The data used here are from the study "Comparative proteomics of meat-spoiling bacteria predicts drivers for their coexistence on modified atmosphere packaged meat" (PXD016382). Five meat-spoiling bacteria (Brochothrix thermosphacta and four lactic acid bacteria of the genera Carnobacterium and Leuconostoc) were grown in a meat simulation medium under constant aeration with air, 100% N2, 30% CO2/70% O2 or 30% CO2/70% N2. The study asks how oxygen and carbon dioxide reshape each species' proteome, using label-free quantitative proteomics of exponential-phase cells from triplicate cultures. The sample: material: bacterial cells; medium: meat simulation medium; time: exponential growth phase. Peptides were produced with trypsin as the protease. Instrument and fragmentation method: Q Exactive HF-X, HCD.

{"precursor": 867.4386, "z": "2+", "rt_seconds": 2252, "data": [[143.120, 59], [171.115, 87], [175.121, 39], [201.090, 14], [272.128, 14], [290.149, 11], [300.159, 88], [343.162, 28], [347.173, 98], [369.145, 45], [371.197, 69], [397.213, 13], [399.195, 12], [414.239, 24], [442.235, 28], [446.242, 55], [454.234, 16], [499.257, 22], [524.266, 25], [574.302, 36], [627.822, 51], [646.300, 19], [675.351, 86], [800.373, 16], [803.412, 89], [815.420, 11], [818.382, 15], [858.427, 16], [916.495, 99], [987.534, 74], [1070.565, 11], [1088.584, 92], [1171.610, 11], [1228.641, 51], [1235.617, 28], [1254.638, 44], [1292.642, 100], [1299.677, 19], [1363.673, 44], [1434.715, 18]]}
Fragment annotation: y1 = 175.121, y2 = 290.149, y3 = 347.173, y4 = 446.242, y5 = 574.302, y6 = 675.351, y7 = 803.412, y8 = 916.495, y9 = 987.534, y10 = 1088.584, y11 = 1235.617, y12 = 1292.642, y13 = 1363.673, y14 = 1434.715, b2 = 171.115, b3 = 300.159, b4 = 371.197, b5 = 442.235, b6 = 499.257, b7 = 646.300, b9 = 818.382, y10-18 = 1070.565, y12-64 = 1228.641, y13-64 = 1299.677, b9-18 = 800.373, a2 = 143.120, a5 = 414.239, parent-18^2 = 858.427, int. EA = 201.090, int. EAA = 272.128
Possible identities:
1) AVEAAGM[+15.9949]TALQTQVGDR - confident
Theoretical neutral mass: 1732.8414 Da; Matched intensity: 85%; Cleavages seen: 15 of 16; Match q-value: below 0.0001; Organism: Carnobacterium divergens